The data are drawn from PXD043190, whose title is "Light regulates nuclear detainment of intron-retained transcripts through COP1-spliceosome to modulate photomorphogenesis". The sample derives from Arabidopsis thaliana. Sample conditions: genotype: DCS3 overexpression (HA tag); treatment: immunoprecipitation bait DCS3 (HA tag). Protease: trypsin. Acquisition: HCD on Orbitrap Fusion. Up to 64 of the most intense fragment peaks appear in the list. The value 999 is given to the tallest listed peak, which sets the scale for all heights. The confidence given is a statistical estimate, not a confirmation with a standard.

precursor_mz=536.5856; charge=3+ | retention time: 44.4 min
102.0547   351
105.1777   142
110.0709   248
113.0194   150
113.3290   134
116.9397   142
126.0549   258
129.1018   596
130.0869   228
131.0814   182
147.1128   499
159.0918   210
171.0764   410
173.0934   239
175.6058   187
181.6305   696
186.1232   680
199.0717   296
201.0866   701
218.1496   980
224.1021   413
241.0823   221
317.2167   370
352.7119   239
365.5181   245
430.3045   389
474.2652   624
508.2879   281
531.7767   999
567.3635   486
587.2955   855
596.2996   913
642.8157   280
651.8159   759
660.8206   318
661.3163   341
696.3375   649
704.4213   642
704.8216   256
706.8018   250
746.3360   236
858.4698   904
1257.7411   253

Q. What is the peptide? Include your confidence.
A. {"ESAEEDGWHHLVAK": "secure, 99%"}

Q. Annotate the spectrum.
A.
531.7767  y9++
218.1496  y2+
596.2996  y10++
587.2955  y10-H2O++
651.8159  y11-H2O++
201.0866  internal-AE
696.3375  y12++
704.4213  y6+
474.2652  y8++
129.1018  y1-H2O+
147.1128  y1+
567.3635  y5+
430.3045  y4+
317.2167  y3+
102.0547  a1+
661.3163  y11++ isotope
660.8206  y11++
199.0717  b2-H2O+
110.0709  imm(H)
352.7119  y6++
173.0934  internal-AE-CO
130.0869  y1-NH3+
159.0918  imm(W)

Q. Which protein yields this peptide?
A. DNA-directed RNA polymerase II subunit 2 (NRPB2, P38420), residues 650 to 663 (shared; other genes: 1).

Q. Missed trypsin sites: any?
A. Count: 0.

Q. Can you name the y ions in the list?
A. y1, y2, y3, y4, y5, y6, y8, y9, y10, y11 and y12.